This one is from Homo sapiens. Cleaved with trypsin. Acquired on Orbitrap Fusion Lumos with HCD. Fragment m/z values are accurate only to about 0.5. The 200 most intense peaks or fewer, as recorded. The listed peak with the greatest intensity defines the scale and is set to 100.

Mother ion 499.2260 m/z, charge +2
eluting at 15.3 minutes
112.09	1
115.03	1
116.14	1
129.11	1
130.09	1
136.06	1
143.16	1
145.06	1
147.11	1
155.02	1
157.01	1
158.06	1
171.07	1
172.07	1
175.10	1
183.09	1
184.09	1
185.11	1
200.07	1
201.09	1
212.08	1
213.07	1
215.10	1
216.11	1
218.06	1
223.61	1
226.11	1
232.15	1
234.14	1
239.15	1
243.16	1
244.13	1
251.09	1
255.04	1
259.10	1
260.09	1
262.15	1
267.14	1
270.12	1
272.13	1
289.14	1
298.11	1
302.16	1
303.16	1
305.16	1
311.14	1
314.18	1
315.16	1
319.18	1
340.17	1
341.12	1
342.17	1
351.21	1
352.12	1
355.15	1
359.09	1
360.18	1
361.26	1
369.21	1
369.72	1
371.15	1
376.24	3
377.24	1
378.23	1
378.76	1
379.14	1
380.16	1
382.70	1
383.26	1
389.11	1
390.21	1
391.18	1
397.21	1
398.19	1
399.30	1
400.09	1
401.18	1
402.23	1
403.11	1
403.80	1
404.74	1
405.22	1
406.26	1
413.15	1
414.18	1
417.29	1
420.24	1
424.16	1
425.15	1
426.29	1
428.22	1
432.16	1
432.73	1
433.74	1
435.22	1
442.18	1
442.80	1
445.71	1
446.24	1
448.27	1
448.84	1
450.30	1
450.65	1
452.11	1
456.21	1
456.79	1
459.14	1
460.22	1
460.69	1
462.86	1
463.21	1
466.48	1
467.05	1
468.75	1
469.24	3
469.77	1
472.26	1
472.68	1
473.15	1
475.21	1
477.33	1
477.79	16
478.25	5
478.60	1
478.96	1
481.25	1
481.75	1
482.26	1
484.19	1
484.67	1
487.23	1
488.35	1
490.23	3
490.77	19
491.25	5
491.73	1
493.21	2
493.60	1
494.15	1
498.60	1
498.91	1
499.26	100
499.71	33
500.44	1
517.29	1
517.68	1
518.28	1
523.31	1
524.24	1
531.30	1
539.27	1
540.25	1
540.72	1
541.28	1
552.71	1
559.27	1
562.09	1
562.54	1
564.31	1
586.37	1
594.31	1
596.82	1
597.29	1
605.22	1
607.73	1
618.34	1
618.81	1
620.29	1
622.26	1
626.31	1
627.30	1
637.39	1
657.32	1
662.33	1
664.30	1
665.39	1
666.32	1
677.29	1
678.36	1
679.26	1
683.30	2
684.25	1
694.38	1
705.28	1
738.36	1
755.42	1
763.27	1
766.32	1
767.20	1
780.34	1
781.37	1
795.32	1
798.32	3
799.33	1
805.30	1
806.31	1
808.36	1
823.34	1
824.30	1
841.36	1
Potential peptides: {"(+43.01)-RDGSYGSGR": 0.85}
Modified residues: carbamylation on the N-terminus | Elemental formula: C38H60N16O16 | Theoretical neutral mass: 996.4373 Da | Intensity explained: 10% | Cleavages seen: 8 of 8 | Taxon: Homo sapiens | Precursor neutral mass: 996.437 Da | Order not shown by the fragments: none
Peak assignments:
y1: 175.10
y3: 319.18
y4: 376.24
y5: 539.27
y6: 626.31
y7: 683.30
y8: 798.32
b1: 200.07
b2: 315.16
b4: 459.14
b5: 622.26
b6: 679.26
b7: 766.32
b8: 823.34
y1-NH3: 158.06
y2-NH3: 215.10
y3-NH3: 302.16
y8-H2O: 780.34
b2-NH3: 298.11
b3-NH3: 355.15
b4-NH3: 442.18
b6-NH3: 662.33
prec-H2O^2: 490.23
y4 isotope: 377.24
y6 isotope: 627.30
y7 isotope: 684.25
b7 isotope: 767.20
y8 isotope: 799.33
b8 isotope: 824.30